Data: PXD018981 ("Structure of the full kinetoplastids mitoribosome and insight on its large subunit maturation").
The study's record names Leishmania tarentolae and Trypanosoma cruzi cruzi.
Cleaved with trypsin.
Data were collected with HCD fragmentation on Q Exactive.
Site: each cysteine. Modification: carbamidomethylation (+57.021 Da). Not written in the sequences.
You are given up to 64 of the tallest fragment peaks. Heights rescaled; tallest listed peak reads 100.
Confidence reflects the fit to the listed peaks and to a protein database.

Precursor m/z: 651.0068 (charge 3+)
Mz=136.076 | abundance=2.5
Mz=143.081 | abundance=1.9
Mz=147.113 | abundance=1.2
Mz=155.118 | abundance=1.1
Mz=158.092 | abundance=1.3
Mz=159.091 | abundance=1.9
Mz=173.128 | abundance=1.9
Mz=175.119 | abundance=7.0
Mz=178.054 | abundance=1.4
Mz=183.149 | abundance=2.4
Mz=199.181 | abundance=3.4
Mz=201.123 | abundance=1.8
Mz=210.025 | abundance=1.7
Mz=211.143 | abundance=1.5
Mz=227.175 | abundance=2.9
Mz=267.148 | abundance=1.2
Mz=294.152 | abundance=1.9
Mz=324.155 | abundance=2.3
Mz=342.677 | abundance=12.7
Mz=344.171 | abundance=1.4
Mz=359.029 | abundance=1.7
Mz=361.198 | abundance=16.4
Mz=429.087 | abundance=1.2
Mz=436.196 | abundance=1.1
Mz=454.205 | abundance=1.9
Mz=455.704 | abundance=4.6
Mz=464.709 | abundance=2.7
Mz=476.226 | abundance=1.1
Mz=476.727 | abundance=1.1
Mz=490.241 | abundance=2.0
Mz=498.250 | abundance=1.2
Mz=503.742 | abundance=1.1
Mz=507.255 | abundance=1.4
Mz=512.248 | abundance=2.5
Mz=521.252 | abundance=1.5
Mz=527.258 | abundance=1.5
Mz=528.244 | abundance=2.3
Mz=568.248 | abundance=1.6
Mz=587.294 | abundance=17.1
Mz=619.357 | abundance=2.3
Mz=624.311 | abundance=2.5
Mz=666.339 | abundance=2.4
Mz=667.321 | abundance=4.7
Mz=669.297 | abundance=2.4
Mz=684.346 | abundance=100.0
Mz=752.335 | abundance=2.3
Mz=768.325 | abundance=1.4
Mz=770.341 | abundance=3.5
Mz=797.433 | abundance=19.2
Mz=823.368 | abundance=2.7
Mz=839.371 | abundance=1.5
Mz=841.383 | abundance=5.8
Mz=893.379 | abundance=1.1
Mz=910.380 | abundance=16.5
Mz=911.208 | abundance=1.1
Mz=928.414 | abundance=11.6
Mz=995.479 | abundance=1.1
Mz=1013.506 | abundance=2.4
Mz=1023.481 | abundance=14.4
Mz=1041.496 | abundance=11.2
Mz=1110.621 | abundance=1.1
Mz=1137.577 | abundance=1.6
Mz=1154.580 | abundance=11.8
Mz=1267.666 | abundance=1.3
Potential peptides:
1. AASSHNTTASLLLPPEWR, firm, 99%
Monoisotopic mass: 1949.9959 Da
Intensity explained: 85%
Cleavages seen: 14 of 17
Protein: Uncharacterized protein (LtaPh_3437000, A0A640KTJ0)
Observed mass: 1949.999 Da
Stretches of unproven order: S3-H5
Assigned peaks:
b2: 143.081
y1-NH3: 158.092
imm W: 159.091
internal SL-CO: 173.128
y1: 175.119
internal LP-CO: 183.149
internal LL-CO: 199.181
internal SL: 201.123
internal LP: 211.143
internal LL: 227.175
y4^2: 294.152
internal PPE: 324.155
y5^2: 342.677
y2-NH3: 344.171
y2: 361.198
b5-H2O: 436.196
b5: 454.205
b10-H2O^2: 455.704
b10^2: 464.709
y3: 490.241
b11-H2O^2: 512.248
b11^2: 521.252
b6: 568.248
y4: 587.294
y5-H2O: 666.339
y5-NH3: 667.321
b7: 669.297
y5: 684.346
b8-H2O: 752.335
b8: 770.341
y6: 797.433
b9-H2O: 823.368
b9: 841.383
b10: 928.414
a11: 1013.506
b11-H2O: 1023.481
b11: 1041.496
y9: 1110.621
b12: 1154.580
b13: 1267.666